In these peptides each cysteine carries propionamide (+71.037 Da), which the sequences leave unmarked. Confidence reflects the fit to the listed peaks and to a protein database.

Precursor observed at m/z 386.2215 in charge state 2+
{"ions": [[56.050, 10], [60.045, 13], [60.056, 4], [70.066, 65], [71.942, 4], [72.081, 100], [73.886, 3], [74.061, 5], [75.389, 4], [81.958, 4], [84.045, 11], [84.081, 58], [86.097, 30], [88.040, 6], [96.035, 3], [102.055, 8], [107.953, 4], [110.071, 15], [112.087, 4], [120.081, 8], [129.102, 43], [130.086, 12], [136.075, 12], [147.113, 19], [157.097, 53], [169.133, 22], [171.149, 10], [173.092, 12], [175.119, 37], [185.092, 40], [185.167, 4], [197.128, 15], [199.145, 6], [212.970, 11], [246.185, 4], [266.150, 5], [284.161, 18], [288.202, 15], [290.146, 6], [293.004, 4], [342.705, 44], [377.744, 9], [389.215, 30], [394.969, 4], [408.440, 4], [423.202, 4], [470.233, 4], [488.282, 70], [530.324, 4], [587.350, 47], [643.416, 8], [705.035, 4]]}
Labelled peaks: {"y1": 175.119, "y2": 290.146, "y3": 389.215, "y4": 488.282, "y5": 587.350, "y6++": 342.705, "b2": 185.092, "b3": 284.161, "b3-H2O": 266.150, "a1": 60.045, "a2": 157.097, "int. PV-CO": 169.133, "int. VV-CO": 171.149, "int. PV": 197.128, "int. VV": 199.145, "P immonium": 70.066, "V immonium": 72.081, "D immonium": 88.040, "R-NH3 immonium": 112.087}
Best candidate: SPVVVDR
Match confidence: 99%
Calculated mass: 770.4287 Da
Mass error: -0.3 ppm
Matched intensity: 63%
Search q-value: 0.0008
Protein's organism: Bos taurus
Observed mass: 770.428 Da
Residues the ladder does not order: none

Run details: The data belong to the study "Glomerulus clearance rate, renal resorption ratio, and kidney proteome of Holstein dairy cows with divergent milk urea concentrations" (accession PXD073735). Origin (species): Bos taurus. Conditions of this sample: strain: German Holstein; material: kidney cortex and medulla; medium: total mixed ration, 15% crude protein. The protease used was trypsin. Instrument: Q Exactive HF.